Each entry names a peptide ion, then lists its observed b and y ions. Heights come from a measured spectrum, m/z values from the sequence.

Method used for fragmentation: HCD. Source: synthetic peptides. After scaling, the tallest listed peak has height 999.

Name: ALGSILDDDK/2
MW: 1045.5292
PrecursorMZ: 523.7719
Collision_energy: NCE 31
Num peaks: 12
147.113 153 y1
185.128 280 b2
242.150 106 b3
262.140 74 y2
329.182 90 b4
377.167 104 y3
492.194 124 y4
605.278 281 y5
718.362 122 y6
805.394 107 y7
862.415 999 y8
975.499 30 y9

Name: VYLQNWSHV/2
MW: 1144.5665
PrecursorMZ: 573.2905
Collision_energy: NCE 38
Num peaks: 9
118.086 66 y1
255.145 999 y2
263.139 636 b2
342.177 484 y3
528.257 208 y4
642.299 316 y5
770.358 208 y6
883.442 364 y7
1046.505 134 y8

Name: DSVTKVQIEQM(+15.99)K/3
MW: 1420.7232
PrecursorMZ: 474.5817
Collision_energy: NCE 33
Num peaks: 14
147.113 129 y1
203.066 458 b2
294.148 227 y2
422.207 154 y3
510.281 352 y8++
551.249 379 y4
560.805 999 y9++
610.339 241 y10++
653.855 40 y11++
664.333 412 y5
758.404 33 b7
792.392 457 y6
891.460 735 y7
1019.555 38 y8

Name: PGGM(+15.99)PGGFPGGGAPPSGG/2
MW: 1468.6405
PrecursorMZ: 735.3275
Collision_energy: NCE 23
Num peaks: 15
317.146 65 y4
359.138 105 b4
414.198 999 y5
485.235 20 y6
513.213 14 b6
570.234 23 b7
717.302 319 b8
753.353 301 y10
871.377 12 b10
900.421 15 y11
928.398 12 b11
985.420 22 b12
1056.457 555 b13
1111.517 64 y14
1153.510 29 b14

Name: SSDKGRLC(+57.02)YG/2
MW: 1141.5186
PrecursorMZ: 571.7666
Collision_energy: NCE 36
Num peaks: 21
175.071 161 b2
239.103 170 y2
290.098 17 b3
316.162 35 b6++
372.704 22 b7++
399.133 57 y3
418.193 8 b4
427.221 206 y7++
452.719 123 b8++
484.735 120 y8++
512.217 8 y4
528.251 161 y9++
534.251 24 b9++
631.316 80 b6
668.318 67 y5
725.340 999 y6
744.400 45 b7
853.435 417 y7
904.431 47 b8
968.462 358 y8
1055.494 45 y9

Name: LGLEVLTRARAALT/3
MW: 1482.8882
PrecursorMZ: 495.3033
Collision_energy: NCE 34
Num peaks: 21
120.066 15 y1
171.113 74 b2
233.150 10 y2
284.197 9 b3
375.224 1 y4
379.735 2 y7++
413.239 4 b4
430.259 8 y8++
486.801 34 y9++
512.308 4 b5
531.325 3 y5
536.335 145 y10++
555.343 2 b10++
600.857 254 y11++
602.362 12 y6
626.380 44 b12++
657.399 252 y12++
682.922 6 b13++
685.909 999 y13++
859.511 2 y8
972.595 1 y9

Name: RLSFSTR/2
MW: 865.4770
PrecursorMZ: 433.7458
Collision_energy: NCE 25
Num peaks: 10
175.119 999 y1
270.192 58 b2
276.167 47 y2
357.224 71 b3
504.293 229 b4
510.267 133 y4
591.325 400 b5
597.299 443 y5
692.373 777 b6
710.383 834 y6

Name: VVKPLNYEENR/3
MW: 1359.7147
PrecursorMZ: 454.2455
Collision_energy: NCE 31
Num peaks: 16
175.119 230 y1
199.144 200 b2
289.162 333 y2
355.659 72 y5++
418.204 695 y3
517.749 524 y8++
537.376 37 b5
547.247 738 y4
581.796 999 y9++
631.330 150 y10++
651.419 169 b6
710.310 480 y5
814.482 31 b7
824.353 242 y6
937.437 116 y7
1034.490 583 y8

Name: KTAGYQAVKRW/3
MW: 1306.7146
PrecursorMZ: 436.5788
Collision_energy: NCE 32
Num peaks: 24
205.097 24 y1
230.150 17 b2
245.150 17 y3++
294.684 59 y4++
301.187 20 b3
325.169 17 b6++
330.203 57 y5++
358.208 83 b4
361.198 218 y2
394.232 80 y6++
475.764 152 y7++
489.293 593 y3
504.275 446 y8++
521.272 217 b5
539.793 538 y9++
588.362 538 y4
590.317 519 y10++
649.330 54 b6
659.399 999 y5
720.367 38 b7
787.457 470 y6
950.521 115 y7
1007.542 285 y8
1078.579 33 y9

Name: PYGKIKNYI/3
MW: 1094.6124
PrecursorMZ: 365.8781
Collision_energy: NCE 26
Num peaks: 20
132.102 940 y1
223.624 55 b4++
261.123 377 b2
280.166 27 b5++
295.165 163 y2
318.145 124 b3
344.213 113 b6++
389.745 75 y6++
401.235 306 b7++
409.208 26 y3
418.255 199 y7++
446.240 156 b4
482.766 999 b8++
499.787 713 y8++
537.303 249 y4
559.324 101 b5
650.387 158 y5
778.482 35 y6
801.462 59 b7
835.504 107 y7

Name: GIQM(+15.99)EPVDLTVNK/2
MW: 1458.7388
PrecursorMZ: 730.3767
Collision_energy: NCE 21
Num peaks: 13
147.113 211 y1
171.113 80 b2
261.156 158 y2
299.171 225 b3
360.224 168 y3
446.207 120 b4
461.272 121 y4
575.249 328 b5
581.295 107 y10++
645.324 999 y11++
885.504 459 y8
1014.547 253 y9
1161.582 438 y10

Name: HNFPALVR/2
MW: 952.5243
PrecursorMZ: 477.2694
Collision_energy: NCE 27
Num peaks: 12
175.119 133 y1
252.109 723 b2
274.187 9 y2
278.184 30 y5++
399.178 178 b3
458.309 29 y4
555.361 761 y5
567.267 23 b5
680.352 52 b6
702.430 840 y6
779.420 34 b7
816.473 999 y7